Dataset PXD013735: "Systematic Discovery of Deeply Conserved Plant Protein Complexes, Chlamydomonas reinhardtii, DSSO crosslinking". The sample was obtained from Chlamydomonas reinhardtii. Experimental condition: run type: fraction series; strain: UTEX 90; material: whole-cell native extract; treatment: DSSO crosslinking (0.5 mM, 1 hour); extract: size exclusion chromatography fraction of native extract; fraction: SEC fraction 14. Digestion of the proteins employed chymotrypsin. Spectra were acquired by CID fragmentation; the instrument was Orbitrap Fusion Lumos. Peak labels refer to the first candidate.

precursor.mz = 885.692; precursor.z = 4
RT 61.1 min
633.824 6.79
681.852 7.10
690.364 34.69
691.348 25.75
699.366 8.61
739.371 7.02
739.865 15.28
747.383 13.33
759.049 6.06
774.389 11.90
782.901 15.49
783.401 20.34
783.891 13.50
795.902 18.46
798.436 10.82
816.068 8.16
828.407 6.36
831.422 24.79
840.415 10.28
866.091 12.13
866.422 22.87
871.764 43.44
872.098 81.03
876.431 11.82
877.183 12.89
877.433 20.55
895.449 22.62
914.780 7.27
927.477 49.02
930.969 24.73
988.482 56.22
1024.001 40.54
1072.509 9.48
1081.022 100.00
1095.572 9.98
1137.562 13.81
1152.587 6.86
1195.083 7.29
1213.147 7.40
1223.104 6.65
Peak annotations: 795.902: y13^2+, 831.422: y14^2+, 895.449: y15^2+, 930.969: y16^2+, 988.482: y17^2+, 1024.001: y18^2+, 1081.022: y19^2+, 1137.562: y20^2+, 1223.104: y22^2+, 871.764: y24^3+, 914.780: y25^3+, 699.366: b6, 798.436: b7, 927.477: b8, 1095.572: b10, 1152.587: b11, 633.824: b12^2+, 690.364: b13^2+, 747.383: b14^2+, 782.901: b15^2+, 840.415: b16^2+, 1072.509: y19-17^2+, 681.852: b13-17^2+, 774.389: b15-17^2+, 1195.083: b23-17^2+, 783.401: b15^2+ isotope, 872.098: y24^3+ isotope
Proposed peptides:
1. VKLENDVEPAGNLNADAQATNLQEAERQRQAF: highly likely, 90%
Mods: none | Calculated monoisotopic mass: 3538.7401 Da | Matched intensity: 80% | Bonds covered: 13 of 31 | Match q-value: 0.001 | Protein match: Uncharacterized protein (CHLRE_16g666550v5, A8JF62) | Taxon: Chlamydomonas reinhardtii | Neutral mass: 3538.739 Da | Order taken from the database: V1-D6, P9-A10, T20-F32